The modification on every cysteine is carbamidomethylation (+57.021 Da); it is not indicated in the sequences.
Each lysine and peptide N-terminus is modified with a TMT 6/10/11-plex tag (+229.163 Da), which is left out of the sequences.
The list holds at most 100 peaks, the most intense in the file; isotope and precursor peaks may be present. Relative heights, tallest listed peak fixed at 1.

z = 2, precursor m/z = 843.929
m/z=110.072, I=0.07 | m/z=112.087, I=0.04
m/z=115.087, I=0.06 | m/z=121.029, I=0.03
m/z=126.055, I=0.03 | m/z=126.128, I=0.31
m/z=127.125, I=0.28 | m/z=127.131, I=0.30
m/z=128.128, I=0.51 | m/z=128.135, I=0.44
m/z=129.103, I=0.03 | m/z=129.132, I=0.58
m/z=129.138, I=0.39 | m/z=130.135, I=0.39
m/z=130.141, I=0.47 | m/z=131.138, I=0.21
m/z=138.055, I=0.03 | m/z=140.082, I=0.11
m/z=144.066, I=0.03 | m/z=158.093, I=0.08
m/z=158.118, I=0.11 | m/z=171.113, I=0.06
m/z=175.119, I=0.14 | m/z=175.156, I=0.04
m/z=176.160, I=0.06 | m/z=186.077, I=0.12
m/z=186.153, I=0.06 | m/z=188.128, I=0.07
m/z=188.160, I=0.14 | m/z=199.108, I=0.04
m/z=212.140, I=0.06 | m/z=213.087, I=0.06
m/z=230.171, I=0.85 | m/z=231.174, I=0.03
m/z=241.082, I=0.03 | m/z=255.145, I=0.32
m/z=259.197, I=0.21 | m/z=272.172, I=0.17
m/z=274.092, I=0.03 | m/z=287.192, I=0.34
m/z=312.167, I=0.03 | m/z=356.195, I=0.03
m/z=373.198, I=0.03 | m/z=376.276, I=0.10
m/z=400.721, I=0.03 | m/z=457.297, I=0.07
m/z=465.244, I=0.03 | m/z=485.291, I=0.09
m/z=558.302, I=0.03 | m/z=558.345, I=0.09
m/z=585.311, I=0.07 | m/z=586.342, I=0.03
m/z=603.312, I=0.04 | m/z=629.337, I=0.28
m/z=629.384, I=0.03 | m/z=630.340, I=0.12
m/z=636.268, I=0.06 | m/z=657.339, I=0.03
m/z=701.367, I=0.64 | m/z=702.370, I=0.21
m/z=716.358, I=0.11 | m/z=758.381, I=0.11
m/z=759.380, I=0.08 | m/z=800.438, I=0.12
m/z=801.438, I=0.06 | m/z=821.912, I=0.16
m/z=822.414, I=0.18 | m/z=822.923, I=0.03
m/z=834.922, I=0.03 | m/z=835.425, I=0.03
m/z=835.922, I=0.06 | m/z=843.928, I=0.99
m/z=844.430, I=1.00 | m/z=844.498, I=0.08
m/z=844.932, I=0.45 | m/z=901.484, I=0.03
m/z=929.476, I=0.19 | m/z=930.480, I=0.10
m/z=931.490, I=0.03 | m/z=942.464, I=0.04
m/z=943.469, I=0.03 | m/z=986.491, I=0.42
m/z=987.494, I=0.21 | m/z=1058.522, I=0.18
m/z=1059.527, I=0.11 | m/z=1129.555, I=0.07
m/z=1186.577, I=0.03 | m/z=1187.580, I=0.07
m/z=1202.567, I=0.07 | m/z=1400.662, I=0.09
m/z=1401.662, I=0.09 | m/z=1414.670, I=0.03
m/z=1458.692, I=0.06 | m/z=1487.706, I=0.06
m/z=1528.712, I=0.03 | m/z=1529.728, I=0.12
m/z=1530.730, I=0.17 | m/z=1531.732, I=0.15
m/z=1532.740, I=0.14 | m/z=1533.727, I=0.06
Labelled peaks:
- 112.087: immonium R-NH3
- 126.128: tag reporter
- 127.125: tag reporter
- 127.131: tag reporter
- 128.128: tag reporter
- 128.135: tag reporter
- 129.132: tag reporter
- 129.138: tag reporter
- 130.135: tag reporter
- 130.141: tag reporter
- 131.138: tag reporter
- 158.093: y1-NH3
- 171.113: internal-PT-CO
- 175.119: y1
- 199.108: internal-PT
- 230.171: intact tag
- 231.174: intact tag isotope
- 255.145: y2-NH3
- 259.197: a1
- 272.172: y2
- 287.192: b1
- 356.195: y3-NH3
- 457.297: a3
- 485.291: b3
- 558.302: y5
- 558.345: a4
- 586.342: b4
- 629.337: y6
- 630.340: y6 isotope
- 701.367: b5
- 702.370: b5 isotope
- 758.381: y7
- 759.380: y7 isotope
- 800.438: b6
- 801.438: b6 isotope
- 834.922: precursor-H2O^2+
- 835.425: precursor-H2O^2+ isotope
- 835.922: precursor-H2O^2+ 2nd isotope
- 843.928: precursor^2+
- 844.430: precursor^2+ isotope
- 844.932: precursor^2+ 2nd isotope
- 901.484: a7
- 929.476: b7
- 930.480: b7 isotope
- 931.490: b7 2nd isotope
- 986.491: y9
- 987.494: y9 isotope
- 1058.522: b8
- 1059.527: b8 isotope
- 1129.555: b9
- 1186.577: b10
- 1202.567: y11
- 1400.662: y13
- 1401.662: y13 isotope
Assignment: GPTTDVEEAGQTPR
Confidence in the match: high
Lower-ranked matches: none
PTMs: only the fixed ones
Formula: C67[13C]4H116N19[15N]O27
Theoretical neutral mass: 1685.8423 Da
Explained intensity: 80%
Precursor neutral mass: 1685.843 Da
Order not fixed by the main ion series: P2-T3, Q11-T12

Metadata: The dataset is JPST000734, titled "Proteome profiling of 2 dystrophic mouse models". Organism of origin: Mus musculus. Conditions of this sample: strain: C57BL/6 background; material: tibialis anterior muscle; health: mixed: healthy and Duchenne muscular dystrophy models; multiplexed genotypes: wild type, mdx, mdx52 (3 mice each); fraction: IEF fraction 25. Digest: trypsin. Which instrument and fragmentation? Q Exactive and HCD.